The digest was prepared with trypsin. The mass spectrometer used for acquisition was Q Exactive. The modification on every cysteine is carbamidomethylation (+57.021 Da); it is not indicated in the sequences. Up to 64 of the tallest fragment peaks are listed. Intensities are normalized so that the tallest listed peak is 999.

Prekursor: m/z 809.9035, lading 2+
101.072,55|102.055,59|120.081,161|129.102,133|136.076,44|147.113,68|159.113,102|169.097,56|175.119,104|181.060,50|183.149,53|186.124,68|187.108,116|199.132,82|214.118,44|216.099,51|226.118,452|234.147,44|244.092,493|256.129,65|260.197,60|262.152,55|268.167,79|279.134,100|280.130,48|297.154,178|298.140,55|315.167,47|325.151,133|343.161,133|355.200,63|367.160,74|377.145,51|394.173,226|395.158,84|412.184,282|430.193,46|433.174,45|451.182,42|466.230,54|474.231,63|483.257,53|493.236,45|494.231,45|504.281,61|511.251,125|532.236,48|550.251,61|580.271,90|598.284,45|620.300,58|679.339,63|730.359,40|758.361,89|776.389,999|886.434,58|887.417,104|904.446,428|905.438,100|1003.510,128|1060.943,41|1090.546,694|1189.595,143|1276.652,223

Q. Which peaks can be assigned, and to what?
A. 175.119 y1, 262.152 y2, 679.339 y7, 776.389 y8, 904.446 y9, 1003.510 y10, 1090.546 y11, 1276.652 y13, 244.092 b2, 343.161 b3, 430.193 b4, 886.434 y9-H2O, 887.417 y9-NH3, 325.151 b3-H2O, 412.184 b4-H2O, 511.251 b5-H2O, 598.284 b6-H2O, 102.055 a1, 216.099 a2, 315.167 a3, 159.113 int(VS-CO), 169.097 int(VS-H2O), 186.124 int(NV-CO), 187.108 int(VS), 214.118 int(NV), 226.118 int(QP), 101.072 imm(Q)

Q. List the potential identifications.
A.
* ENVSVSVQPGSSSVSR: 0.99

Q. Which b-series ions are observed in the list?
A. b2, b3 and b4.

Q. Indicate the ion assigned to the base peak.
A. The peak at m/z 776.389 is the ion y8, which here means the last 8 residues (PGSSSVSR), charge 1+.

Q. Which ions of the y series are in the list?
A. y1, y2, y7, y8, y9, y10, y11 and y13.

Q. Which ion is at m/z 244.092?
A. That peak, m/z 244.092, is b2: the first 2 residues (EN), charge 1+.